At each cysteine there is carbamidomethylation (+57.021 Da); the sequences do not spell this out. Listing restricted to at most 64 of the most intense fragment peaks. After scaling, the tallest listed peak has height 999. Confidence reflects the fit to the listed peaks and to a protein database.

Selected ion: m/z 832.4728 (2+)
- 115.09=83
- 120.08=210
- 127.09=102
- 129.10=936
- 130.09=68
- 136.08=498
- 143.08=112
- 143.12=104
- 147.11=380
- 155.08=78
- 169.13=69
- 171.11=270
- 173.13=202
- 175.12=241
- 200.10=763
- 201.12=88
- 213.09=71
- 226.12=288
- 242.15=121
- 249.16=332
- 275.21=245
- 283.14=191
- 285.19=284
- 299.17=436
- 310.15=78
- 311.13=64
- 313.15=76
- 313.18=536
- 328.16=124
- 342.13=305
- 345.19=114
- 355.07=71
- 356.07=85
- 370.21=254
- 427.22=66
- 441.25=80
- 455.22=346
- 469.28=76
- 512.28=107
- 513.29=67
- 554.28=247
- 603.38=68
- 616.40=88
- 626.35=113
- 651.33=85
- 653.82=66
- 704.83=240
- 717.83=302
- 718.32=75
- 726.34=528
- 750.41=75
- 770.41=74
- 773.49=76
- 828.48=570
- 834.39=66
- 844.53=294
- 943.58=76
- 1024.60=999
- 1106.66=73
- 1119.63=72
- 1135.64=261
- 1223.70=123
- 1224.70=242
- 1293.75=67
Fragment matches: y1 +K 147.11, y2 +K 275.21, y5 +EIV 616.40, y7 +PD 828.48, y9 +PV 1024.60, y11 +AQ 1223.70, b1 +[Carbamyl]-V 143.08, b2 +G 200.10, b3 +L 313.18, b4 +Q 441.25, b5 +A 512.28, y1-H2O 129.10, y1-NH3 130.09, y10-NH3 1135.64, a1 115.09, a3 285.19, int GLQ 299.17, int QAQ 328.16, int PDE 342.13, int GLQA 370.21, int PDEI 455.22, int PDEIV 554.28, int PVPDEI 651.33
Putative peptide: [Carbamyl]-VGLQAQPVPDEIVKK (0.99)
Modified residues: carbamylation on the N-terminus
Calculated monoisotopic mass: 1662.9305 Da
Explained intensity: 55%
Source protein: Ankyrin-3 (ANK3, Q12955)
Species: Homo sapiens
Measured neutral mass: 1662.931 Da
Order not shown by the fragments: P7-V8, P9-D10, E11-V13

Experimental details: The sample material stems from Homo sapiens. Experimental condition: material: lung tissue; clinical group: lung squamous cell carcinoma tumor; method: label-free LC-MS/MS, Q Exactive, basic reversed-phase fractionation; fraction: bRPLC fraction 01. Digest: trypsin. Frag. method: HCD.